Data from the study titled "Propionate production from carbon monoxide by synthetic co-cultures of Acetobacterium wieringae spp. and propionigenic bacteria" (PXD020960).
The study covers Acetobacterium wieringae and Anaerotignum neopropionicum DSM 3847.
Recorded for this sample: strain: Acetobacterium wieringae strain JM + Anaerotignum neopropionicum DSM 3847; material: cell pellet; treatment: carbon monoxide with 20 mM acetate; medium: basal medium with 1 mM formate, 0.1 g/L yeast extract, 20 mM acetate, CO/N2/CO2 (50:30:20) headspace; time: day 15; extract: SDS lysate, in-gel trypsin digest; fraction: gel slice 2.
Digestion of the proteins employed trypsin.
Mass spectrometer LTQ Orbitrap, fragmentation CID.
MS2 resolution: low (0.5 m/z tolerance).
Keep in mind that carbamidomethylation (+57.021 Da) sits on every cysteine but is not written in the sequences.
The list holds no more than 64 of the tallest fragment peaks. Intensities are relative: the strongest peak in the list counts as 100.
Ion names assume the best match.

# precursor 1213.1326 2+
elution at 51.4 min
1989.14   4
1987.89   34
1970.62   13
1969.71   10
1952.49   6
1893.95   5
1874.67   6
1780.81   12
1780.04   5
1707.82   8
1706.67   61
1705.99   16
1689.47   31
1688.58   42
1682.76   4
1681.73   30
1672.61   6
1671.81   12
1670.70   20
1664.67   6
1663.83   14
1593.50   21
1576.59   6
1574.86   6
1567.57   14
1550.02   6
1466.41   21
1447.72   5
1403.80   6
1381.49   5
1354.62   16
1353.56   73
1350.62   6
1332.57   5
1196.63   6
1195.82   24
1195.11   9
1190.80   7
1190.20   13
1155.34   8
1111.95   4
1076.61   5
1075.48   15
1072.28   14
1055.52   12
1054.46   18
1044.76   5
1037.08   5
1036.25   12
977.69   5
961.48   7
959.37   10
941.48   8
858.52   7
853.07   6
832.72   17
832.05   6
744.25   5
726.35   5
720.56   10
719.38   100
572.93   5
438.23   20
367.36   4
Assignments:
y4: 438.23
y7 +PAI: 719.38
y9 +EL: 961.48
y10 +N: 1075.48
y11 +D: 1190.20
y12 +Y: 1353.56
y13 +I: 1466.41
y14 +T: 1567.57
y15 +N: 1681.73
y16 +V: 1780.81
y17 +I: 1893.95
b7: 744.25
b8 +N: 858.52
b9 +T: 959.37
b10 +I: 1072.28
b12 +YD: 1350.62
b14 +NE: 1593.50
b15 +L: 1706.67
b17 +PA: 1874.67
b18 +I: 1987.89
y15-H2O: 1663.83
b7-H2O: 726.35
b9-H2O: 941.48
b10-H2O: 1054.46
b12-H2O: 1332.57
b13-NH3: 1447.72
b14-NH3: 1576.59
b15-H2O: 1688.58
b18-H2O: 1969.71
y7 iso1: 720.56
y10 iso1: 1076.61
y12 iso1: 1354.62
y15 iso1: 1682.76
b15-H2O iso1: 1689.47
b15 iso1: 1707.82
b18-H2O iso1: 1970.62
Proposed peptide: LTTSEIVNTIYDNELPAIAGYK
Certainty: 99%
Alternatives: none
Modifications: none | Calculated mass: 2424.2424 Da | Matched intensity: 74% | Bond coverage: 13 of 21 | Source protein: Peptidase C39-like domain-containing protein (CLNEO_23440, A0A136WCX2) | Neutral mass: 2424.251 Da | Order taken from the database: L1-E5, P16-A17, A19-K22